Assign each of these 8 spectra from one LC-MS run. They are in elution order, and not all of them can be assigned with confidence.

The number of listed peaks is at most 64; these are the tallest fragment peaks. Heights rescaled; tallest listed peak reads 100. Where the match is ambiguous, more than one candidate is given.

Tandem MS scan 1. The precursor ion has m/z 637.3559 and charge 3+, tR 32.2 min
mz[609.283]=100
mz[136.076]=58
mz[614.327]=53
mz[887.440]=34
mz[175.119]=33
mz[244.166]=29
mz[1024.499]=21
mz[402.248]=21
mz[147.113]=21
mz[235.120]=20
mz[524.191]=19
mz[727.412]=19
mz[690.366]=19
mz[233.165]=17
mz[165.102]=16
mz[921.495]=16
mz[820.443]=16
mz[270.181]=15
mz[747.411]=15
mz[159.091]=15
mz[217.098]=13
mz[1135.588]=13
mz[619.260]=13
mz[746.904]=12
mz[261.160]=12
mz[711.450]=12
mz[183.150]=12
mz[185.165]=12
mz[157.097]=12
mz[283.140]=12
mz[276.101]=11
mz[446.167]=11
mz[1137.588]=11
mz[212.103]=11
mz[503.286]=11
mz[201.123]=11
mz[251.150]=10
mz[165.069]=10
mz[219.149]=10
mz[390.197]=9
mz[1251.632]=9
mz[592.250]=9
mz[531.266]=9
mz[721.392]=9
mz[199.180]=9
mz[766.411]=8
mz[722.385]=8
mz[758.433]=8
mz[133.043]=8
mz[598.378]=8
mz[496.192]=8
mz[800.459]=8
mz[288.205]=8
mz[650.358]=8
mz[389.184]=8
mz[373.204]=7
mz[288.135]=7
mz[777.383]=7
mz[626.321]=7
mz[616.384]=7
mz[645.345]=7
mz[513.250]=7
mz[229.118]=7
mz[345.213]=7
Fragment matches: y1 +R (175.119); y2 +I (288.205); y3 +N (402.248); y5 +PD (614.327); y6 +L (727.412); y7 +C(cam) (887.440); y8 +H (1024.499); y9 +L (1137.588); y10 +N (1251.632); y10++ (626.321); y11++ +K (690.366); y12++ +L (746.904); y13++ +F (820.443); b2 +GV (157.097); b3 +I (270.181); Imm-C(cam) (133.043); y12++ isotope (747.411)
Best hit: GVIFLKNLHC(cam)LPDNIR via the M+1 peak
Probability: 99%

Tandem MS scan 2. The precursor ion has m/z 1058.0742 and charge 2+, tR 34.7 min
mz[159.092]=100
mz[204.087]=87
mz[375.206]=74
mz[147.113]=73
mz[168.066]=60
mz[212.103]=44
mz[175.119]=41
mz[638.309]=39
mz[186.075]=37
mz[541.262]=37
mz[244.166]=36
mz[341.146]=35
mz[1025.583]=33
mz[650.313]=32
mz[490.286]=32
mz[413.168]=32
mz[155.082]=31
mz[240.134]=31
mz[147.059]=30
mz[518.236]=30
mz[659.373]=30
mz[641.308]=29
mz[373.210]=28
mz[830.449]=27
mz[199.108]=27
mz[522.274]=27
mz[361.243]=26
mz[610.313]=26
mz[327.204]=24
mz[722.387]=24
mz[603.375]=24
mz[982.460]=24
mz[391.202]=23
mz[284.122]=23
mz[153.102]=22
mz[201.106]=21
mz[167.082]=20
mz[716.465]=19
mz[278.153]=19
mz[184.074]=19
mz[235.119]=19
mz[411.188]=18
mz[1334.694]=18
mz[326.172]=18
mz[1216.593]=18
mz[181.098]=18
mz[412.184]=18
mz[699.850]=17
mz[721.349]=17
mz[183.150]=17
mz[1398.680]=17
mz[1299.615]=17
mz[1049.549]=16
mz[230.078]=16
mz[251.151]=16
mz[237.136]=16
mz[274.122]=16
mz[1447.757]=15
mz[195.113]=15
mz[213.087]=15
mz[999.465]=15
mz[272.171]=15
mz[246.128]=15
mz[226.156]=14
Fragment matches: y1 +K (147.113); y3 +TL (361.243); y4 +E (490.286); y5 +I (603.375); y6 +L (716.465); b6 (638.309); b9 +M(ox)TI (999.465); b12 +QTA (1299.615); b12++ (650.313); b13 +V (1398.680); b13++ (699.850); b2-H2O (153.102); b7-CH4SO (721.349); b12-H2O++ (641.308); b13-CH4SO (1334.694); a6 (610.313)
Best hit: VAGC(cam)LHM(ox)TIQTAVLIETLK via the M+1 peak
Probability: 75%

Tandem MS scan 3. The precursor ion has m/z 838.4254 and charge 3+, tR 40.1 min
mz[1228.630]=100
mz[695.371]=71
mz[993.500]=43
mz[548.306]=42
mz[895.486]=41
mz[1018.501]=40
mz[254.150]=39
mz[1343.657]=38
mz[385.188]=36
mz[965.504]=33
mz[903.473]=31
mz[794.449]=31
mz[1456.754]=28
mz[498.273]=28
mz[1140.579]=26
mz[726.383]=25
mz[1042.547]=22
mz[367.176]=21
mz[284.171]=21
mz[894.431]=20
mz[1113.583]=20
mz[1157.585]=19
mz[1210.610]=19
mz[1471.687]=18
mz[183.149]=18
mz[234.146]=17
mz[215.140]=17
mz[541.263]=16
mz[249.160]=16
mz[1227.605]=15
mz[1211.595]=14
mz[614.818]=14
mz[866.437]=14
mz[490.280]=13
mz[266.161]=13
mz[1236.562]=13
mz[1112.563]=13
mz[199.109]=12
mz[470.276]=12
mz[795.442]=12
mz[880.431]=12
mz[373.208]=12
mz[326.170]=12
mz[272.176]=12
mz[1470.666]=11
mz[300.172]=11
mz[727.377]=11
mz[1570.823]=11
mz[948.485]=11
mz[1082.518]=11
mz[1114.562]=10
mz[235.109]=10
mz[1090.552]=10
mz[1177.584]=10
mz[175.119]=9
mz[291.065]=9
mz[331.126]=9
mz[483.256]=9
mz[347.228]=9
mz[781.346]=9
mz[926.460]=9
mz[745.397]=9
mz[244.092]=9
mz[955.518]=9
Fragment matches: y2 +HK (284.171); y6 (745.397); y8 +GT (903.473); y9 +D (1018.501); y11 +PI (1228.630); y11++ (614.818); y12 +D (1343.657); y13 +I (1456.754); b4 (373.208); y2-H2O (266.161); y10-NH3 (1114.562); y11-H2O (1210.610); y11-NH3 (1211.595); b3-H2O (254.150); b6-H2O (541.263); int. IDP (326.170); int. PTW-H2O (367.176); int. PTW (385.188); int. PTWI (498.273); int. PTWIID (726.383)
Best hit: GTLTDAPTWIIDPIDGTTNFVHK via the M+1 peak
Probability: 90%

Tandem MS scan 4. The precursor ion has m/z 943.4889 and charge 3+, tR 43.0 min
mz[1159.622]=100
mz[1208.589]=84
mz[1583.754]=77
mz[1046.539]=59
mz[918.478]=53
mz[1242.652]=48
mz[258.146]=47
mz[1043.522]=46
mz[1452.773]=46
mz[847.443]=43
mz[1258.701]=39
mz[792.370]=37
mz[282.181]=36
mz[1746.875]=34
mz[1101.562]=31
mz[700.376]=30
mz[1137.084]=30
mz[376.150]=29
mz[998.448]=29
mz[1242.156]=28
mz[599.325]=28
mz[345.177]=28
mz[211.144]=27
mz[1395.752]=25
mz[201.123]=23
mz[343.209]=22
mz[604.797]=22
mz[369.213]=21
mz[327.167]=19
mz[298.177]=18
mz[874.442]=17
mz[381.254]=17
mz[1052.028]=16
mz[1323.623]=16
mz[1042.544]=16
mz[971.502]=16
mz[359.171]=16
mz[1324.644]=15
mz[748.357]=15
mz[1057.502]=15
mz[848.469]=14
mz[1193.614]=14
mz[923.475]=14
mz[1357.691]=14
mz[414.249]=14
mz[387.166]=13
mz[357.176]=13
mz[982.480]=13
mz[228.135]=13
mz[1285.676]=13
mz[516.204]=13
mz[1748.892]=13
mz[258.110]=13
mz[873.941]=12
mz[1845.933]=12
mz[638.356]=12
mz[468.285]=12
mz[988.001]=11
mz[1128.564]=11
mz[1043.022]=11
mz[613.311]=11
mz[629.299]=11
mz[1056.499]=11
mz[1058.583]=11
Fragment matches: y3 +PAR (343.209); y4 +A (414.249); y6 +GQ (599.325); y7 +T (700.376); y8 +F (847.443); y9 +A (918.478); y10 +Q (1046.539); y11 +L (1159.622); y12 +V (1258.701); y13 +H (1395.752); y14 +G (1452.773); y16 +YM (1746.875); y16++ (873.941); y17 +V (1845.933); y17++ (923.475); y18++ +E (988.001); y19++ +Q (1052.028); y20++ +V (1101.562); y21++ +A (1137.084); y22++ +L (1193.614); y23++ +P (1242.156); y24++ +S (1285.676); b3 +SGI (258.146); b4 +S (345.177); y19-H2O++ (1043.022); y19-NH3++ (1043.522); y21-NH3++ (1128.564); b4-H2O (327.167); b13-H2O (1357.691); int. IS (201.123); int. PL (211.144); int. VQ (228.135); int. QE (258.110); int. PLA (282.181); int. ISP (298.177); int. VQE (357.176); int. SPLA (369.213); int. PLAVQE (638.356); y16++ isotope (874.442); y23++ isotope (1242.652)
Best hit: SGISPLAVQEVYMGHVLQAFTGQAPAR via the M+1 peak
Probability: 99%

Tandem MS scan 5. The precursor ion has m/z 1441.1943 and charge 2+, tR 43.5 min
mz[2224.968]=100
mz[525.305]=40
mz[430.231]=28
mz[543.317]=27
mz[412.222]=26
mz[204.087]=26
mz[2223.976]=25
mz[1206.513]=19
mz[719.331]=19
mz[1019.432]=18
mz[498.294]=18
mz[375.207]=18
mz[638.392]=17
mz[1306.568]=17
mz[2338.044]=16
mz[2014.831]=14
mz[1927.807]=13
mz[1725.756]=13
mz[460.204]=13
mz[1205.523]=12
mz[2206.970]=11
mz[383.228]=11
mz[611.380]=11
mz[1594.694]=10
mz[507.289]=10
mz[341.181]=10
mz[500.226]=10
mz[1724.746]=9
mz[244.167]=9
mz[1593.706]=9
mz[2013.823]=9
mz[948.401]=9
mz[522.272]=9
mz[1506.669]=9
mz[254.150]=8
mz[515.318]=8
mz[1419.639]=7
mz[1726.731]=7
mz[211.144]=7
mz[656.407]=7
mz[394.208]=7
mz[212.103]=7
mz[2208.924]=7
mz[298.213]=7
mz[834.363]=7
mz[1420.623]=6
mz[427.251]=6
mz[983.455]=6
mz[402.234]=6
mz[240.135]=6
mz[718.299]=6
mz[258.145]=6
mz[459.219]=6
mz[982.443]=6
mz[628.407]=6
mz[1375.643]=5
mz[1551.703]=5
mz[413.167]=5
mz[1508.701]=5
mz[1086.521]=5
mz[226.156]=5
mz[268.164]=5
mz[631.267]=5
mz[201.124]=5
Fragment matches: y6 (719.331); y7 +D (834.363); y8 +N (948.401); y9 +A (1019.432); y10 +W (1205.523); y11 +T (1306.568); y12 +L (1419.639); y13 +S (1506.669); y14 +S (1593.706); y15 +M (1724.746); y18 +SSD (2013.823); y20 +PL (2223.976); b5 (430.231); b6 +L (543.317); b7 +L (656.407); y20-NH3 (2206.970); b4-H2O (341.181); b5-H2O (412.222); b6-H2O (525.305); b7-H2O (638.392); a5 (402.234); a6 (515.318); a7 (628.407); int. LAL (298.213); y15 isotope (1725.756); y18 isotope (2014.831); y20 isotope (2224.968)
Best hit: SGTLALLPLSSDMSSLTWANDEQTADR via the M+2 peak
Probability: 95%

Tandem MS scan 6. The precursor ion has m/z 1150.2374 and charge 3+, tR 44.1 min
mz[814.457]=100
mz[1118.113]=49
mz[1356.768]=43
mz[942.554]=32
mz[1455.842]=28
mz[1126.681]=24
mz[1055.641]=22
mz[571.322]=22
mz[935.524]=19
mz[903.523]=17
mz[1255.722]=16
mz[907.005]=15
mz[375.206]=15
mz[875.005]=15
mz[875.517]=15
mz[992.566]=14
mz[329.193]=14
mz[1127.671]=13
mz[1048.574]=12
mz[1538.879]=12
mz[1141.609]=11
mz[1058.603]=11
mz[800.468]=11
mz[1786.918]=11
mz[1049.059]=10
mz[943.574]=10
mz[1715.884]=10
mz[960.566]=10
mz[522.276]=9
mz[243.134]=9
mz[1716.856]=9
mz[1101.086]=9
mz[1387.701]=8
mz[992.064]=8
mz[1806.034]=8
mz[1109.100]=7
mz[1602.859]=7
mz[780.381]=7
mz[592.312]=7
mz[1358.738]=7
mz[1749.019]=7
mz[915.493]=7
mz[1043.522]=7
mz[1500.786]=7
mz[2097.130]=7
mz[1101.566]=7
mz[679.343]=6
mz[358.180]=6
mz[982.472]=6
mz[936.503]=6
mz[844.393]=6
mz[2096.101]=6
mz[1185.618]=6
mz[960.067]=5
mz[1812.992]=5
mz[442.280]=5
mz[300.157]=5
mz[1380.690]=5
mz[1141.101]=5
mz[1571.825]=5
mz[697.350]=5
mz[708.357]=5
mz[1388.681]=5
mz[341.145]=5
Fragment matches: y5 (571.322); y7 +TK (800.468); y8 +D (915.493); y9++ +Q (522.276); y12 +C(cam)AL (1387.701); y13 +L (1500.786); y14 +A (1571.825); y16 +GS (1715.884); y17 +A (1786.918); y20 +PVI (2096.101); y20++ (1048.574); b2 +EL (243.134)
Best hit: ELLGEFGFDADGTPVIAGSALC(cam)ALQDTKPEIGR via the M+1 peak
Probability: 90%

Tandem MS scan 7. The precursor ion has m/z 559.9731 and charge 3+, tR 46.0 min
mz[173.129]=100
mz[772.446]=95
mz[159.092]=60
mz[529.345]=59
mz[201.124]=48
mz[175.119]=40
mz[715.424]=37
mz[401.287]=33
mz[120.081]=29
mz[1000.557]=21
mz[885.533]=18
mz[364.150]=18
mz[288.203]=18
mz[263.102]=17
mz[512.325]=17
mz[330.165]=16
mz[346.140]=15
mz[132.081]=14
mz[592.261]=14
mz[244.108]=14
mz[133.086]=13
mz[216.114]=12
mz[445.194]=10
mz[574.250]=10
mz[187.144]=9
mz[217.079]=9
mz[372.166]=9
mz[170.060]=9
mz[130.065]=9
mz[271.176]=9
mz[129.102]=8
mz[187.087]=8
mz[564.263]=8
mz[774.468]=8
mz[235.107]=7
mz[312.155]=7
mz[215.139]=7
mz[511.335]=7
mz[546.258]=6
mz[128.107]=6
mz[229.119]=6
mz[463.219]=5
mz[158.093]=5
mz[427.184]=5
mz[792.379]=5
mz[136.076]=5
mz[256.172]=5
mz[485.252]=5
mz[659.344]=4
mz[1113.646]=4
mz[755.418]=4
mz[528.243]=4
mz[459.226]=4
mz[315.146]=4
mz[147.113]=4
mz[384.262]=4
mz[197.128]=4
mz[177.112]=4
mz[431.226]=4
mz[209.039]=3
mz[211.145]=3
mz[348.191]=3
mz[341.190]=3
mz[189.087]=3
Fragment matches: y1 +R (175.119); y2 +L (288.203); y3 +L (401.287); y4 +Q (529.345); y5 +W (715.424); y6 +G (772.446); y7 +I (885.533); y8 +D (1000.557); y9 +L (1113.646); b2 +TV (201.124); b3 +F (348.191); b4 +D (463.219); b5 +T (564.263); b7 +LD (792.379); y1-NH3 (158.093); y2-NH3 (271.176); y3-NH3 (384.262); y4-H2O (511.335); y6-NH3 (755.418); b5-H2O (546.258); b6-H2O (659.344); a2 (173.129); int. TL-CO (187.144); int. TL-H2O (197.128); int. TL (215.139); int. GW-CO (216.114); int. LD (229.119); int. FD-CO (235.107); int. GW (244.108); int. FD (263.102); int. DTL-H2O (312.155); int. WQ (315.146); int. DTL (330.165); int. FDT-H2O (346.140); int. FDT (364.150); int. GWQ (372.166); int. DTLD (445.194); int. IGWQ (485.252); Imm-F (120.081); Imm-W (159.092)
Best hit: TVFDTLDIGWQLLR via the M+1 peak
Probability: 99%

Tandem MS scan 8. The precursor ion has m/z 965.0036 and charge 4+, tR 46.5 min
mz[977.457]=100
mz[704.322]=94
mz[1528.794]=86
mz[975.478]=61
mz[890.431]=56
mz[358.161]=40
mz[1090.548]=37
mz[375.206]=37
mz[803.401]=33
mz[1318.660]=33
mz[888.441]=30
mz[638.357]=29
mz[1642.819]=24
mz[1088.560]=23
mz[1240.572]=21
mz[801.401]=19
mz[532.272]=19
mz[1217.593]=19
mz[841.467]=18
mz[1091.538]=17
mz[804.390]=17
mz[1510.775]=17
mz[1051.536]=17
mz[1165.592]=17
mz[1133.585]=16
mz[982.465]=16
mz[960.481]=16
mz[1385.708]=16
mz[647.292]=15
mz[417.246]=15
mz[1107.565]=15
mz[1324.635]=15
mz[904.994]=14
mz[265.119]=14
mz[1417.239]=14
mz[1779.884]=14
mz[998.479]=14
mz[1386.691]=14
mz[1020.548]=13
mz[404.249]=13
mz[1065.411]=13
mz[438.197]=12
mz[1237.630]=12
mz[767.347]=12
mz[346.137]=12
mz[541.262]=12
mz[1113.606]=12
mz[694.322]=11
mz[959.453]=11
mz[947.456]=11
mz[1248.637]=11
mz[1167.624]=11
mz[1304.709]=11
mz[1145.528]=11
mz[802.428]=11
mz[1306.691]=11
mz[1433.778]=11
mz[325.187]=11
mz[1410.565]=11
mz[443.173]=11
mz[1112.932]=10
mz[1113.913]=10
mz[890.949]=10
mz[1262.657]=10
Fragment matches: y4 (404.249); y6 +SF (638.357); y7 +Y (801.401); y8 +S (888.441); y9 +S (975.478); y10 +L (1088.560); y11 +E (1217.593); y12 +T (1318.660); y14 +PL (1528.794); y15 +N (1642.819); y16 +H (1779.884); y23++ (1304.709); b3 +VEE (358.161); b19++ (1107.565); y14-H2O (1510.775); precursor-NH3++++ (960.481); int. NPL (325.187)
Best hit: VEEYTFAALSHLQFITLLHNPLTELSSYSFSGLK via the M+1 peak
Probability: 85%

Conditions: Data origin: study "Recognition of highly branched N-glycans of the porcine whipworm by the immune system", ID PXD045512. Material from Trichuris suis was analysed. The study characterises N-glycans of the porcine whipworm Trichuris suis and tests their recognition by lectins, C-reactive protein and infected pig sera using a natural glycan microarray. The deposited LC-MS/MS run is a proteomic identification of a selected SDS-PAGE gel band from worm material. The peptides result from digestion with trypsin. Instrument = Q Exactive.